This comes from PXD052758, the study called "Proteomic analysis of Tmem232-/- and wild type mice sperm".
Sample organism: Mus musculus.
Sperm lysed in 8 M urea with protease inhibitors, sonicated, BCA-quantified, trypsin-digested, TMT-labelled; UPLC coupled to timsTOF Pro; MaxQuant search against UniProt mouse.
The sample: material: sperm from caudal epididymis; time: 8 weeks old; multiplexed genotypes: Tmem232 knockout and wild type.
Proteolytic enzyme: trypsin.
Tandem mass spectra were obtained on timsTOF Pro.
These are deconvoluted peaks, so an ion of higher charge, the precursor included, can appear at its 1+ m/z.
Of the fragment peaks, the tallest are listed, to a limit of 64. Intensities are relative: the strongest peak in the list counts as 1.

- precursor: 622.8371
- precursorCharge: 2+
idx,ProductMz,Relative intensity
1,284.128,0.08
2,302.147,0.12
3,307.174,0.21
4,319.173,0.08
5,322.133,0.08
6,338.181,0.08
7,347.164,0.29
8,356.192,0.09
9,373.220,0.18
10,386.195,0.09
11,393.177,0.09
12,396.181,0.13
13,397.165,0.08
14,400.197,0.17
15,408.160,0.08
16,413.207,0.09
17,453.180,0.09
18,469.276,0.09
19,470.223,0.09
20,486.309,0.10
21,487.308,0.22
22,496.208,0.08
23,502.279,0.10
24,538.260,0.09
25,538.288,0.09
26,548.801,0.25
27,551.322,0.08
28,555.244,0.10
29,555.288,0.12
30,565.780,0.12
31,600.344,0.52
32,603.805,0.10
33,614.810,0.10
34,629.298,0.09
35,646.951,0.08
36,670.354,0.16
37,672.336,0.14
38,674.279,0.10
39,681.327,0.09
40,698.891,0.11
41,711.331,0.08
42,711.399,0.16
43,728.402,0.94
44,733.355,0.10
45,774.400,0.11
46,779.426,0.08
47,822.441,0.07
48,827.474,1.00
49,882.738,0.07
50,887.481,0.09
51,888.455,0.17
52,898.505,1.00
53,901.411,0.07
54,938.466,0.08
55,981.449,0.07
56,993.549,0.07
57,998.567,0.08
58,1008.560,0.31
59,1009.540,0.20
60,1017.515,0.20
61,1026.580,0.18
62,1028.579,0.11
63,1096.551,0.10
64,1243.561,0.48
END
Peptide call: AFQAVQNLPTR
Assignment confidence: 99%
Not ruled out: none found
Molecular formula: C55H89N17O16; Error: -6.2 ppm; Bonds covered: 7 of 10
Explained peaks:
| m/z | ion |
|---|---|
| 373.220 | y3 |
| 486.309 | y4 |
| 600.344 | y5 |
| 728.402 | y6 |
| 827.474 | y7 |
| 898.505 | y8 |
| 1026.580 | y9 |
| 356.192 | y3-NH3 |
| 469.276 | y4-NH3 |
| 1008.560 | y9-H2O |
| 1009.540 | y9-NH3 |
| 400.197 | b4-H2O |
| 319.173 | a3 |